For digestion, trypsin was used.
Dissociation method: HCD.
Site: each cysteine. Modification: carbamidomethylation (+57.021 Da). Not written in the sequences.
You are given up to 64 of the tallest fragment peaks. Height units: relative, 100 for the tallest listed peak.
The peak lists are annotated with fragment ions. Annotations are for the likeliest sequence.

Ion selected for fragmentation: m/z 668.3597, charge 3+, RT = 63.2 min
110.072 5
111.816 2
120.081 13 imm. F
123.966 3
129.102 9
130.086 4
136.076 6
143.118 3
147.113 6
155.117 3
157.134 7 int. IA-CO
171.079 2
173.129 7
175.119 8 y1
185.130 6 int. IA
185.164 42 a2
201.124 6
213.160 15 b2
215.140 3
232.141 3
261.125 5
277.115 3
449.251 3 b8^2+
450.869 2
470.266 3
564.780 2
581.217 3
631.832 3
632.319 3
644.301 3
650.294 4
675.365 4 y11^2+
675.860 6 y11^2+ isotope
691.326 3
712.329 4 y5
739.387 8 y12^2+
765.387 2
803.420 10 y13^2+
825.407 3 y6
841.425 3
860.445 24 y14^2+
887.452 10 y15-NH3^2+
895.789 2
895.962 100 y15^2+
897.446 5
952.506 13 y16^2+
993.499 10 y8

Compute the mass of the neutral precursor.
Taking the proton mass 1.00728 off the m/z and then multiplying by 3 gives 2002.057 Da.

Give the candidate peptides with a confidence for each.
VIANQQSRLPALQMFMR [0.99]

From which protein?
55 kDa erythrocyte membrane protein (Mpp1, P70290, Mus musculus), residues 148 to 164.

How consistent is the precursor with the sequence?
Theory gives m/z 668.3608; the error is then -1.6 ppm.

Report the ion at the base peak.
Assignment for m/z 895.962: y15^2+, i.e. the last 15 residues (ANQQSRLPALQMFMR), charge 2+.

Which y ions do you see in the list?
y1, y5, y6, y8, y11, y12, y13, y14, y15 and y16.